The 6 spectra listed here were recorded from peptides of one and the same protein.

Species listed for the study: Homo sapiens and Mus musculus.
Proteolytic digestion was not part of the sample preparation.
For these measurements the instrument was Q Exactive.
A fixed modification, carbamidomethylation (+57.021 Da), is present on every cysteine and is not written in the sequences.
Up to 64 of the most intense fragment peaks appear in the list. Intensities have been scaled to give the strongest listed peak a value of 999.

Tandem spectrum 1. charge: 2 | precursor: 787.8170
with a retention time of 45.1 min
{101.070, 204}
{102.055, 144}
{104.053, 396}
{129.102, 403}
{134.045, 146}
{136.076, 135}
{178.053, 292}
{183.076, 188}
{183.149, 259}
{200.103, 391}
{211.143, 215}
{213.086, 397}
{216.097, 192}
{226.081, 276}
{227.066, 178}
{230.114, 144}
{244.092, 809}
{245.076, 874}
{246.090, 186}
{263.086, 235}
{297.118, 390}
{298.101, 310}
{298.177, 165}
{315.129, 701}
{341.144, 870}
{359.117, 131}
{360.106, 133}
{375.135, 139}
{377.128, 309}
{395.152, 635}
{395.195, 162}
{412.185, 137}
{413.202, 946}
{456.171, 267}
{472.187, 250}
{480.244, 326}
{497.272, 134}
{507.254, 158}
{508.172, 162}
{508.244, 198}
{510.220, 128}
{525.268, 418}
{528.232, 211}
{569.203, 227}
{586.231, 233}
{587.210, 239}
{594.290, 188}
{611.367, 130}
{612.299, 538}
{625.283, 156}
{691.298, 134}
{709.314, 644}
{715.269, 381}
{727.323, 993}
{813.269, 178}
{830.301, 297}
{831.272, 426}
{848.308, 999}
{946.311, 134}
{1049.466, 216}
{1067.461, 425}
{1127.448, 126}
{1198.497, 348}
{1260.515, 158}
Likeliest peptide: QADPLSDPDQMNED
Assignment confidence: confident, 99%
Ion assignments:
mz,ion
101.070,a1
102.055,imm(E)
104.053,imm(M)
134.045,y1
183.076,b2-NH3
183.149,internal-PL-CO
200.103,b2
211.143,internal-PL
213.086,internal-DP
216.097,internal-DQ-CO
244.092,internal-DQ
245.076,y2-H2O
246.090,internal-MN
263.086,y2
297.118,b3-H2O
298.101,b3-NH3
298.177,internal-PLS
315.129,b3
341.144,internal-PDQ
359.117,y3-H2O
360.106,y3-NH3
375.135,internal-DQM
377.128,y3
395.152,b4-NH3
412.185,b4
413.202,internal-DPLS
456.171,internal-DPDQ
472.187,internal-PDQM
497.272,a5
507.254,b5-H2O
508.172,y4
508.244,b5-NH3
525.268,b5
586.231,internal-PDQMN
594.290,b6-H2O
612.299,b6
625.283,internal-PLSDPD
709.314,b7-H2O
715.269,internal-PDQMNE
727.323,b7
830.301,y7-H2O
831.272,y7-NH3
848.308,y7
946.311,y8-NH3
1049.466,b10-H2O
1067.461,b10
1198.497,b11
1260.515,y11

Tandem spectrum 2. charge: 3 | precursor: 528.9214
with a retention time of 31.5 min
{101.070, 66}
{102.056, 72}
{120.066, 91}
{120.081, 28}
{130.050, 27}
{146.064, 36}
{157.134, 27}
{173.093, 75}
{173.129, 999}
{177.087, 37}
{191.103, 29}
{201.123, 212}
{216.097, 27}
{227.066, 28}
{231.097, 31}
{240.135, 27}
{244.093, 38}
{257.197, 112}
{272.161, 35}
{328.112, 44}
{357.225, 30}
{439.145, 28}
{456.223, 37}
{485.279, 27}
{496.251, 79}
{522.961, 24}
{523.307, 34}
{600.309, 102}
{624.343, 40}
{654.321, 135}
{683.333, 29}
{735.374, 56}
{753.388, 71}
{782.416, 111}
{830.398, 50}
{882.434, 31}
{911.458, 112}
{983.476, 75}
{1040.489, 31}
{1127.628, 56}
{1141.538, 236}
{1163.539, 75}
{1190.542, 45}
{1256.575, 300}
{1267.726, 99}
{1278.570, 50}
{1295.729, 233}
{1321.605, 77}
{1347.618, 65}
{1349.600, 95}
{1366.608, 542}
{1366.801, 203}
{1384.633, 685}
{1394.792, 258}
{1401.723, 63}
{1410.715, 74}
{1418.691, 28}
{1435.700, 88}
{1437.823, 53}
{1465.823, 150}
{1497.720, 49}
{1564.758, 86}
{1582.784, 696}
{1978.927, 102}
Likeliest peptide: SLQDTEEKSRSFSA
Assignment confidence: confident, 99%
Ion assignments:
mz,ion
101.070,imm(Q)
102.056,imm(E)
120.081,imm(F)
173.129,a2
177.087,y2
201.123,b2
216.097,internal-QD-CO
231.097,internal-TE
244.093,internal-QD
654.321,y6
782.416,y7
911.458,y8
1141.538,y10
1256.575,y11
1384.633,y12
1497.720,y13

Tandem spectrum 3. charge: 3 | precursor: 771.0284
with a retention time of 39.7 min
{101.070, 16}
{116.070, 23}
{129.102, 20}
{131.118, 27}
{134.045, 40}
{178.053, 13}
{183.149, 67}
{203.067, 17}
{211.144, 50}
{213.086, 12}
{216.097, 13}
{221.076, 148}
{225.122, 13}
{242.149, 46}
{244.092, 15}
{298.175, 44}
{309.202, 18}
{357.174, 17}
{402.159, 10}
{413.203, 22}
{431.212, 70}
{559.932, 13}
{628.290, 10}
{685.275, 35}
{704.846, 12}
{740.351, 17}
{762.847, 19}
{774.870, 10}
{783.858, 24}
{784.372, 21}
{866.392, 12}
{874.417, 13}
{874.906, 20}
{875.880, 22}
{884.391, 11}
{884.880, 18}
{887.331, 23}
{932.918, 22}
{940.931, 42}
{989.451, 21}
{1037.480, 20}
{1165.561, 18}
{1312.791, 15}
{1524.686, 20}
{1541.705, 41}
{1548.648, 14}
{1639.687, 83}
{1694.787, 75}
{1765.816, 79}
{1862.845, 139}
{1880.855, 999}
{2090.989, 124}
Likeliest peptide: LQDTEEKSRSFSASQADPLSD
Assignment confidence: confident, 99%
Ion assignments:
mz,ion
101.070,imm(Q)
134.045,y1
183.149,internal-PL-CO
203.067,y2-H2O
211.144,internal-PL
213.086,internal-DP
216.097,internal-SQ
221.076,y2
225.122,b2-NH3
242.149,b2
244.092,internal-QD
298.175,internal-PLS
357.174,b3
402.159,internal-SQAD
413.203,y4-H2O
431.212,y4
704.846,b12^2
740.351,b13^2
774.870,b14-H2O^2
783.858,b14^2
874.417,b16-H2O^2
874.906,b16-NH3^2
940.931,b17^2
989.451,b18^2
1037.480,b19-NH3^2
1694.787,b15
1765.816,b16
1862.845,b17-H2O
1880.855,b17
2090.989,b19

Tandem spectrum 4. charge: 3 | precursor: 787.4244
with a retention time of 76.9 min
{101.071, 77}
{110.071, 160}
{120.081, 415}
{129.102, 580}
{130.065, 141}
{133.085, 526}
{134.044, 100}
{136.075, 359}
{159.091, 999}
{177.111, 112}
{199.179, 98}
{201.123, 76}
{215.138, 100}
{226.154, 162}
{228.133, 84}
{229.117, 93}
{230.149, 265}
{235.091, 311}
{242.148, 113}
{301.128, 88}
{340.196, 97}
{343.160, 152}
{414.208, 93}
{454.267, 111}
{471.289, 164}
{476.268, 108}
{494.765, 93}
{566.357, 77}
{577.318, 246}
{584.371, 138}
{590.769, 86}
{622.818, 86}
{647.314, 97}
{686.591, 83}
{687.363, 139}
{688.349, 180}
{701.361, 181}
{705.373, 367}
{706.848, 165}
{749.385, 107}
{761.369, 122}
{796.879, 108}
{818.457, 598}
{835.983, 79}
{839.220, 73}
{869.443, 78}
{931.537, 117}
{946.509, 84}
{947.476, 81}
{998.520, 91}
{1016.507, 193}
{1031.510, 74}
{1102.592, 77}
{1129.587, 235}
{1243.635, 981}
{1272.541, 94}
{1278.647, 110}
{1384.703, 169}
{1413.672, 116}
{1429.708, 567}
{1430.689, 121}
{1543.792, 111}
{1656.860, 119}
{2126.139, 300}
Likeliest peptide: LDNLAARDFINWLIQTKITD
Assignment confidence: confident, 99%
Ion assignments:
mz,ion
101.071,imm(Q)
120.081,imm(F)
134.044,y1
159.091,imm(W)
201.123,a2
215.138,internal-IT
228.133,internal-NL
229.117,b2
230.149,internal-TK
235.091,y2
242.148,internal-IQ
301.128,internal-NW
343.160,b3
414.208,internal-INW
471.289,internal-IQTK
476.268,y4
577.318,y5
687.363,y6-H2O
688.349,y6-NH3
705.373,y6
706.848,b12-NH3^2
818.457,y7
869.443,b8
931.537,y8
998.520,b17-NH3^2
1016.507,b9
1129.587,b10
1243.635,b11
1429.708,b12
2126.139,b18

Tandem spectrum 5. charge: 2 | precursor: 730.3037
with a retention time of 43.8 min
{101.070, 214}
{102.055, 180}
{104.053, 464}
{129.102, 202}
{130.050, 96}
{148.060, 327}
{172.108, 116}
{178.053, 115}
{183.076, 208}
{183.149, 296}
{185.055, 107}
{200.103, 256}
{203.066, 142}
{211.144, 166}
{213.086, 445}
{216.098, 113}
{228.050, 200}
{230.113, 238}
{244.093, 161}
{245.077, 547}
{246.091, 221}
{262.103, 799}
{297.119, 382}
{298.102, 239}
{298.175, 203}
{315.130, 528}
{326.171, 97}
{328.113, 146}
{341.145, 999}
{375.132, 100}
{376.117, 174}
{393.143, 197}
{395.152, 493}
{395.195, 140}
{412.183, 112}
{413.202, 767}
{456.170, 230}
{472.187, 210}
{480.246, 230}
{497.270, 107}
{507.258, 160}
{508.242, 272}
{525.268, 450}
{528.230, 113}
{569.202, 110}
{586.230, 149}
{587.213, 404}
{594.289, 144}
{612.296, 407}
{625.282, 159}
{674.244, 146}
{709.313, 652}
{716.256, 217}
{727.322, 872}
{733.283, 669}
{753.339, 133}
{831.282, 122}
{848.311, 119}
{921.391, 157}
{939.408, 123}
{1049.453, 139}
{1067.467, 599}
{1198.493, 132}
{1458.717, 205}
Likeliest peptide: QADPLSDPDQMNE
Assignment confidence: confident, 99%
Ion assignments:
mz,ion
101.070,a1
102.055,imm(E)
104.053,imm(M)
130.050,y1-H2O
148.060,y1
172.108,a2
183.076,b2-NH3
183.149,internal-PL-CO
185.055,internal-SD-H2O
200.103,b2
203.066,internal-SD
211.144,internal-PL
213.086,internal-DP
244.093,y2-H2O
245.077,y2-NH3
246.091,internal-MN
262.103,y2
297.119,b3-H2O
298.102,b3-NH3
298.175,internal-PLS
315.130,b3
326.171,internal-DPL
328.113,internal-DPD
341.145,internal-PDQ
375.132,y3-H2O
376.117,y3-NH3
393.143,y3
395.152,b4-NH3
412.183,b4
413.202,internal-DPLS
456.170,internal-DPDQ
472.187,internal-PDQM
497.270,a5
507.258,b5-H2O
508.242,b5-NH3
525.268,b5
586.230,internal-PDQMN
594.289,b6-H2O
612.296,b6
625.282,internal-PLSDPD
709.313,b7-H2O
716.256,y6-NH3
727.322,b7
733.283,y6
831.282,y7-NH3
848.311,y7
921.391,b9-H2O
939.408,b9
1049.453,b10-H2O
1067.467,b10
1198.493,b11

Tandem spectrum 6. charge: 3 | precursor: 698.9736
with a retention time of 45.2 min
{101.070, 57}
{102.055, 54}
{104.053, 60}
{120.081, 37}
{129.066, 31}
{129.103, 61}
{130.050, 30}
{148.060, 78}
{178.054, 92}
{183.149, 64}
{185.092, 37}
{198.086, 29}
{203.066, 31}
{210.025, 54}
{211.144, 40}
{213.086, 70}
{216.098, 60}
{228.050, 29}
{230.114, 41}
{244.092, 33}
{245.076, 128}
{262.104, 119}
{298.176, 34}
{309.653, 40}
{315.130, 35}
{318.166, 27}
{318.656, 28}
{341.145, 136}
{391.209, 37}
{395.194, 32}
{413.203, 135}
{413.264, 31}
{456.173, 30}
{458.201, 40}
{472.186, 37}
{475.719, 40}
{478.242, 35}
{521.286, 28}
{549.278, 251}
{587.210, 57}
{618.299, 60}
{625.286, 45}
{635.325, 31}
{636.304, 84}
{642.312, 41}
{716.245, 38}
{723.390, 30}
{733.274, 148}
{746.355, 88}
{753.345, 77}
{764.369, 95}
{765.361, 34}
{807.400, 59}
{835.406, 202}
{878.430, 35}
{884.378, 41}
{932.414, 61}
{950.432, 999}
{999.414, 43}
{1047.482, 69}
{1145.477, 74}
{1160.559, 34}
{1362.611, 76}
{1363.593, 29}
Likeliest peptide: RSFSASQADPLSDPDQMNE
Assignment confidence: confident, 99%
Ion assignments:
mz,ion
101.070,imm(Q)
102.055,imm(E)
104.053,imm(M)
120.081,imm(F)
130.050,y1-H2O
148.060,y1
183.149,internal-PL-CO
185.092,internal-DP-CO
198.086,internal-SQ-H2O
203.066,internal-SD
211.144,internal-PL
213.086,internal-DP
216.098,internal-SQ
244.092,y2-H2O
245.076,y2-NH3
262.104,y2
298.176,internal-PLS
309.653,b6-H2O^2
315.130,internal-QAD
318.656,b6^2
341.145,internal-PDQ
391.209,b3
413.203,internal-DPLS
456.173,internal-DPDQ
472.186,internal-PDQM
475.719,b9^2
478.242,b4
521.286,a5
549.278,b5
618.299,b6-H2O
625.286,internal-PLSDPD
636.304,b6
716.245,y6-NH3
733.274,y6
746.355,b7-H2O
764.369,b7
835.406,b8
932.414,b9-H2O
950.432,b9
1047.482,b10
1145.477,y10
1160.559,b11
1362.611,b13

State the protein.
Pro-glucagon (GCG, P01275, Homo sapiens).

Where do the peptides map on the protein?
SLQDTEEKSRSFSA (22-35), LQDTEEKSRSFSASQADPLSD (23-43), RSFSASQADPLSDPDQMNE (31-49), QADPLSDPDQMNE (37-49), QADPLSDPDQMNED (37-50), LDNLAARDFINWLIQTKITD (159-178).

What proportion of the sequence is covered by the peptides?
49 of 180 residues, which is 27%.